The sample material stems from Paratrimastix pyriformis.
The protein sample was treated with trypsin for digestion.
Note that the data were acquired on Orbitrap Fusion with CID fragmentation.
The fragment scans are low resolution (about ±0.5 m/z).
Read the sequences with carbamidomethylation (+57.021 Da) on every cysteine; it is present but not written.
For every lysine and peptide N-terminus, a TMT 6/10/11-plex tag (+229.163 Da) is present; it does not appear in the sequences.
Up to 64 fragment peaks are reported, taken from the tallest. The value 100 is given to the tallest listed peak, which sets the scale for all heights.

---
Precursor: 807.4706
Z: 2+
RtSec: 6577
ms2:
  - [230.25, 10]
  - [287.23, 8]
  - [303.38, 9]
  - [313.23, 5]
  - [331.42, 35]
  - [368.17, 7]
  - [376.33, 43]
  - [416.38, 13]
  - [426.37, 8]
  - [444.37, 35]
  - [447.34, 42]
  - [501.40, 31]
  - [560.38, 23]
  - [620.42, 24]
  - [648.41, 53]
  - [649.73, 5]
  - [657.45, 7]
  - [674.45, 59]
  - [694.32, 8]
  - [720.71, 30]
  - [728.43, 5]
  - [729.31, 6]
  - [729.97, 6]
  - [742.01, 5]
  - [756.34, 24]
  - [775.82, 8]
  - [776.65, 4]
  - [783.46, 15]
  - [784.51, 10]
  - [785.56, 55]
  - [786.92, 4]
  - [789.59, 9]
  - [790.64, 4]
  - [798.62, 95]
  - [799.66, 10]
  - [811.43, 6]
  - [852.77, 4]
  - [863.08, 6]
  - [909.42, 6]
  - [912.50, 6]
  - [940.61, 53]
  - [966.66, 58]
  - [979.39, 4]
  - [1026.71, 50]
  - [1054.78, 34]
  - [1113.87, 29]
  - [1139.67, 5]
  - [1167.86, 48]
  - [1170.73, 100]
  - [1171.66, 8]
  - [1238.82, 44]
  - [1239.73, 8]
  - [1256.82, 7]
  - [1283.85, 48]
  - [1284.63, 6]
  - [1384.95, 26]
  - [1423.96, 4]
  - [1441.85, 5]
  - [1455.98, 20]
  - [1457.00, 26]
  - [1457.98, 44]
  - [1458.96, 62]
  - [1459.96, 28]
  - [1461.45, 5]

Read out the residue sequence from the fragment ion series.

Charge 2+ and m/z 807.4706 put the neutral mass of the precursor at 1612.927 Da.

y series | from C-terminus | start H2O + H+ (19.018):
y1 376.33: +357.31 = K(+229.16)
y2 447.34: +71.01 = A
y3 560.38: +113.04 = L/I
y4 674.45: +114.07 = N
y6 966.66: +292.21 = possibly E + Y (order not shown)
y7 1113.87: +147.21 = F
y8 1170.73: +56.86 = G
y9 1283.85: +113.12 = L/I
Last y ion to MH+: 330.08 = T with the terminal +229.16

Beginning at a proton (1.007), read the b ions from the N-terminus:
b1 331.42: +330.41 = T with the terminal +229.16
b2 444.37: +112.95 = L/I
b3 501.40: +57.03 = G
b4 648.41: +147.01 = F
b5 811.43: +163.02 = Y
b6 940.61: +129.18 = E
b7 1054.78: +114.17 = N
b8 1167.86: +113.08 = L/I
b9 1238.82: +70.96 = A
What remains between the final b ion and the whole peptide (MH+, less water)? 357.10 = K(+229.16)

The matching sequence is TIGFYENLAK, which has a calculated mass of 1612.923 Da. The ladders do not distinguish L from I.

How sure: 0.99
Labelled peaks:
ion	m/z
y1	376.33
y2	447.34
y3	560.38
y4	674.45
y6	966.66
y7	1113.87
y8	1170.73
y9	1283.85
b1	331.42
b2	444.37
b3	501.40
b4	648.41
b5	811.43
b6	940.61
b7	1054.78
b8	1167.86
b9	1238.82
y4-NH3	657.45
b2-H2O	426.37
a1	303.38
a2	416.38
a4	620.42
a8	1139.67
precursor-H2O²⁺	798.62
y8 iso1	1171.66
b9 iso1	1239.73